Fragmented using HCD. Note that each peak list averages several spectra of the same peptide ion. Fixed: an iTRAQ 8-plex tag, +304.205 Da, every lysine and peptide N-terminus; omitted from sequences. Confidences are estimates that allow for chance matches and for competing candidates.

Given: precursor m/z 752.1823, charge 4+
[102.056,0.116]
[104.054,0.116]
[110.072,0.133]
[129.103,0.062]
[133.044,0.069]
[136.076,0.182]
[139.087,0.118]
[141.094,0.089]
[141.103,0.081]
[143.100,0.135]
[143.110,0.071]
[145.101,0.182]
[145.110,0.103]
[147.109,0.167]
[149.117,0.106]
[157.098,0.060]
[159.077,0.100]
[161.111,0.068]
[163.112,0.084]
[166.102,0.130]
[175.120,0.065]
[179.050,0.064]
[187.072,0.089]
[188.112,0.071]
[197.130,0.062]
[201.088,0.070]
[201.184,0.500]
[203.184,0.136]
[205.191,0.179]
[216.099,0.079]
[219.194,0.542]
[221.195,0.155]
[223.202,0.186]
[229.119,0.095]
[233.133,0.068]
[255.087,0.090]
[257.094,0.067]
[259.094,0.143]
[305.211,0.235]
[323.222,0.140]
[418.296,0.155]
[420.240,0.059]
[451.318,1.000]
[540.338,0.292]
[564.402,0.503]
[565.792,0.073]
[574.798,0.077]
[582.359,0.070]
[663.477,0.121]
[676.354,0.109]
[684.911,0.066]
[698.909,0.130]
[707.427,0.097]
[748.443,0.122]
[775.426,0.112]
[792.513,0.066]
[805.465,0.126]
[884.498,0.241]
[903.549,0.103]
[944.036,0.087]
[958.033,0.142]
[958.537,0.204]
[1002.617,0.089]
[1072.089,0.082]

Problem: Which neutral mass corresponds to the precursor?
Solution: Using (m/z − 1.00728) × 4, the mass is 3004.700 Da.

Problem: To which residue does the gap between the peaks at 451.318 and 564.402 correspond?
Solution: The step is 113.084; leucine or isoleucine (L/I) has residue mass 113.084 and matches it.

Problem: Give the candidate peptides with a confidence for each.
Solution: LDNKPGYVNTGFIDAEVLK, probability 0.99

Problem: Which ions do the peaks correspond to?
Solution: {"102.056": "immonium E", "136.076": "immonium Y", "305.211": "cleaved tag", "418.296": "b(1)+", "451.318": "y(1)+", "540.338": "b(4)++", "564.402": "y(2)+", "663.477": "y(3)+", "698.909": "b(7)++", "748.443": "b(8)++", "792.513": "y(4)+", "805.465": "b(9)++", "884.498": "b(11)++", "958.033": "b(12)++", "958.537": "b(12)++ iso1", "1072.089": "b(14)++"}

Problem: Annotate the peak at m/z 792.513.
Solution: m/z 792.513: y(4)+, the last 4 residues (EVLK), charge 1+.

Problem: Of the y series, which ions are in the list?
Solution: y1, y2, y3 and y4.

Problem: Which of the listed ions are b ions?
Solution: b1, b4, b7, b8, b9, b11, b12 and b14.